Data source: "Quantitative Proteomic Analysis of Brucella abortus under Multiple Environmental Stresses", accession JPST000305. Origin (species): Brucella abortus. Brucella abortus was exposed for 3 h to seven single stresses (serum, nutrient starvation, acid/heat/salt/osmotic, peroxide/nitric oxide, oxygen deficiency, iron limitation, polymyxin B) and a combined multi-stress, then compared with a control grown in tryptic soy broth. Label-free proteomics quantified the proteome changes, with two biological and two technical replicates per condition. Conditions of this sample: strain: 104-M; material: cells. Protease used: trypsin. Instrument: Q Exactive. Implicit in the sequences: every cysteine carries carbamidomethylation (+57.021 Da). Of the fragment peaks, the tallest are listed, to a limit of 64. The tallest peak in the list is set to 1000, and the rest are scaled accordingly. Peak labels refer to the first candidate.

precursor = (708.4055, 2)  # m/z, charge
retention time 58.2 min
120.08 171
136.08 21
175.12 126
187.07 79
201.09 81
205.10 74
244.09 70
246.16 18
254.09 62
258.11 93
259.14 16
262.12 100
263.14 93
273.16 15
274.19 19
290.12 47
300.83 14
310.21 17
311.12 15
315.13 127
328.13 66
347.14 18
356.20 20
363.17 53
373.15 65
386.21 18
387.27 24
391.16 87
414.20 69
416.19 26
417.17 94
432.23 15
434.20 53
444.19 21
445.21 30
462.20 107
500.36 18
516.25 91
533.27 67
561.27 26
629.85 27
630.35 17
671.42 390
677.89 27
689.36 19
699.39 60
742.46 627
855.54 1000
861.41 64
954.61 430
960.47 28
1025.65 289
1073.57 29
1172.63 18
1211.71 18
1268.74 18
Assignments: immonium F = 120.08, y1 = 175.12, internal GE = 187.07, internal EA = 201.09, b2 = 205.10, internal GGE = 244.09, internal GEA = 258.11, b3 = 262.12, y2 = 274.19, internal GGEA = 315.13, internal LAGN = 356.20, a4 = 363.17, b4-18 = 373.15, y3 = 387.27, b4 = 391.16, a5 = 434.20, b5-18 = 444.19, b5 = 462.20, y4 = 500.36, a6 = 533.27, b6 = 561.27, y6 = 671.42, y7 = 742.46, y8 = 855.54, y9 = 954.61, y10 = 1025.65, y12 = 1211.71, y13 = 1268.74
Best hit: FGGEAVLAGNIIVR
Reliability: 99%
Other contenders: n/a
Chemical formula: C64H106N18O18 | Explained intensity: 80% | Backbone bonds with an ion: 12 of 13 | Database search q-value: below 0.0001 | Measured neutral mass: 1414.796 Da | Order taken from the database: G9-N10